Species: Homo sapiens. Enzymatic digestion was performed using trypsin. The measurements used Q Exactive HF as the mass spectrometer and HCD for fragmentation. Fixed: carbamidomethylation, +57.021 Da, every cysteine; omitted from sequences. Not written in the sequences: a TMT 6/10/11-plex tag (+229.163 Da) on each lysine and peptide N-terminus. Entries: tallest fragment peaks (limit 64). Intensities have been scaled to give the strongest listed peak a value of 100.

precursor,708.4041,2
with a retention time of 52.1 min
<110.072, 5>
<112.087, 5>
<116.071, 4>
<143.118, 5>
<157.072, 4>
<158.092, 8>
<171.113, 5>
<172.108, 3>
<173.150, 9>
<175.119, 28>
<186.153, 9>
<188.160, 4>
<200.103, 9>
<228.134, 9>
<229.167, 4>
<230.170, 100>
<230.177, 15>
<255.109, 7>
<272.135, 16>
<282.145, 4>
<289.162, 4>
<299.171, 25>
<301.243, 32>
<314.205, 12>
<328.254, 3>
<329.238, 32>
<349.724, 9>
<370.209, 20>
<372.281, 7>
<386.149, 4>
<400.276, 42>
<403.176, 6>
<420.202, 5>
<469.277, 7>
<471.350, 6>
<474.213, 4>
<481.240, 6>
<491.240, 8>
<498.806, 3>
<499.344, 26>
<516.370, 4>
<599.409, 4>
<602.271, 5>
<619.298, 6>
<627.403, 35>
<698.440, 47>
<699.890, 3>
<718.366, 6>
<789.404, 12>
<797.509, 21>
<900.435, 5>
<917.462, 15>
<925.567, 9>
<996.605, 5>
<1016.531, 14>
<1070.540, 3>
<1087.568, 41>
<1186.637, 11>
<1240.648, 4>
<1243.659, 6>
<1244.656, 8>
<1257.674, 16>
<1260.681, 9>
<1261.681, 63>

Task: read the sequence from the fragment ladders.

Precursor (2+) at m/z 708.4041: neutral mass 1414.794 Da.

The y series is read from the C-terminus and starts from water plus a proton (19.018):
y1 175.119: +156.101 = R
y2 289.162: +114.043 = N
y3 420.202: +131.040 = M
y4 491.240: +71.038 = A
y5 619.298: +128.058 = Q
y6 718.366: +99.068 = V
y7 789.404: +71.038 = A
y8 917.462: +128.058 = Q
y9 1016.531: +99.069 = V
y10 1087.568: +71.037 = A
End of the y ladder to MH+: 328.23 = V with the terminal +229.16

b ladder, starting at 1.007 for a proton, read from the N-terminus:
b1 329.238: +328.231 = V with the terminal +229.16
b2 400.276: +71.038 = A
b3 499.344: +99.068 = V
b4 627.403: +128.059 = Q
b5 698.440: +71.037 = A
b6 797.509: +99.069 = V
b7 925.567: +128.058 = Q
b8 996.605: +71.038 = A
Subtract the last b ion from the whole peptide (MH+, less water): 401.19 = an unassigned stretch

Sequence matched: VAVQAVQAMNR (theoretical mass 1414.792 Da).

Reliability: 99%
Ion assignments: y(1) 175.119, y(2) 289.162, y(3) 420.202, y(4) 491.240, y(5) 619.298, y(6) 718.366, y(7) 789.404, y(8) 917.462, y(9) 1016.531, y(10) 1087.568, b(1) 329.238, b(2) 400.276, b(3) 499.344, b(4) 627.403, b(5) 698.440, b(6) 797.509, b(7) 925.567, b(8) 996.605, y(1)-NH3 158.092, y(2)-NH3 272.135, y(3)-NH3 403.176, y(4)-NH3 474.213, y(5)-NH3 602.271, y(8)-NH3 900.435, y(10)-NH3 1070.540, a(1) 301.243, a(2) 372.281, a(3) 471.350, a(4) 599.409, p-NH3^2 699.890, internal AV-CO 143.118, internal AV 171.113, internal QA-CO 172.108, internal QA 200.103, internal VQ 228.134, internal AVQ 299.171, internal AVQA 370.209, imm. R-NH3 112.087, cleaved tag 230.170